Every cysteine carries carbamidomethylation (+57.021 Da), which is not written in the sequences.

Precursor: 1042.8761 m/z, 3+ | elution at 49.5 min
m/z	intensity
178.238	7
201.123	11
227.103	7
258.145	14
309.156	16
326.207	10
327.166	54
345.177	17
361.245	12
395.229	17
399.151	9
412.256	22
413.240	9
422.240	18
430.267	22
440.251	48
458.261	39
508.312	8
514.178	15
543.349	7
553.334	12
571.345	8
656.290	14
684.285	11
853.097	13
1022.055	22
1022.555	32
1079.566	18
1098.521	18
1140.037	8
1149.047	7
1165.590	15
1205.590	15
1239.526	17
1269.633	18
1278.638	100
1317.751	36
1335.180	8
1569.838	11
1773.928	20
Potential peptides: {"SGLSLIPEGDDGLVGFHDGVRPFVSVDTIK": 0.90}
Calculated monoisotopic mass: 3125.6033 Da
Precursor mass error: +1.0 ppm
Backbone bonds with an ion: 11 of 29
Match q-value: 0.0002
Stretches of unproven order: S1-L3, P7-E8, G9-D10, G12-V14, G15-F16, H17-D18, G19-D27, T28-K30
Marked peaks:
178.238	7	?
201.123	11	int LS
227.103	7	int PE
258.145	14	b3
309.156	16	?
326.207	10	?
327.166	54	b4-H2O
345.177	17	b4
361.245	12	y3
395.229	17	?
399.151	9	int PEGD
412.256	22	?
413.240	9	?
422.240	18	?
430.267	22	a5
440.251	48	b5-H2O
458.261	39	b5
508.312	8	?
514.178	15	int PEGDD
543.349	7	a6
553.334	12	b6-H2O
571.345	8	b6
656.290	14	?
684.285	11	?
853.097	13	?
1022.055	22	y19 2+
1022.555	32	y19 2+ iso1
1079.566	18	y20 2+
1098.521	18	?
1140.037	8	?
1149.047	7	?
1165.590	15	y22 2+
1205.590	15	?
1239.526	17	?
1269.633	18	y24-H2O 2+
1278.638	100	y24 2+
1317.751	36	y12
1335.180	8	y25 2+
1569.838	11	y14
1773.928	20	y16

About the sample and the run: Sampled organism(s): Prevotella intermedia ATCC 25611 = DSM 20706. Recorded for this sample: strain: ATCC 25611. For digestion, trypsin was used. How were the spectra acquired? On Orbitrap Fusion Lumos, using HCD.